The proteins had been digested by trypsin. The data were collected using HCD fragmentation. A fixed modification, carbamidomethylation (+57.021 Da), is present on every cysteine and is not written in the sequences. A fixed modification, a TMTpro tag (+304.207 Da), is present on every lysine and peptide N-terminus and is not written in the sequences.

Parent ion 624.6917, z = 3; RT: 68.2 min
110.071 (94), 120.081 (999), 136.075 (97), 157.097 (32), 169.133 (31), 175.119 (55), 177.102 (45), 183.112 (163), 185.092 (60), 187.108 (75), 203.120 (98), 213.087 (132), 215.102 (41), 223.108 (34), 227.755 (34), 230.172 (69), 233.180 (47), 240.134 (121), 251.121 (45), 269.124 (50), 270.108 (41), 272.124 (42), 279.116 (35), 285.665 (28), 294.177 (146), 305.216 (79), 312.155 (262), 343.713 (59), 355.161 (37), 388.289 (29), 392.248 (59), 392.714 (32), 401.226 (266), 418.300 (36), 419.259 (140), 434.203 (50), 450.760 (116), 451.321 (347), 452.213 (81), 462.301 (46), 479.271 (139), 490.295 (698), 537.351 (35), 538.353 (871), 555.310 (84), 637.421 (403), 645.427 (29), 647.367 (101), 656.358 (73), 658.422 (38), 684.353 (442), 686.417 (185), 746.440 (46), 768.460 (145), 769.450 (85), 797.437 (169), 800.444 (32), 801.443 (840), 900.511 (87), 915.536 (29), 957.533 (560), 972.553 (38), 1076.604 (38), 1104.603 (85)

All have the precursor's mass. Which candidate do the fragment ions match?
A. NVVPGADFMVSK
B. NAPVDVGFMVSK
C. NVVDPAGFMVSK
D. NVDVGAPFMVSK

B
How many b and y ions does each candidate match? 8 for A, 13 for B, 10 for C and 8 for D.

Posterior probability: 99%
Ion assignments: immonium F (120.08), y2 (538.35), b5 (801.44), b2 (490.30), b7 (957.53), y3 (637.42), y1 (451.32), int(PVD) (312.16), b4 (686.42), y4 (768.46), b1 (419.26), b6 (900.51), b8 (1104.60), cleaved tag (305.22), int(VS) (187.11), a2 (462.30), int(FM-28) (251.12), int(DVG) (272.12), int(VD) (215.10), y6 (972.55), a8 (1076.60), a4 (658.42), int(FM) (279.12), int(VG) (157.10), y5 (915.54)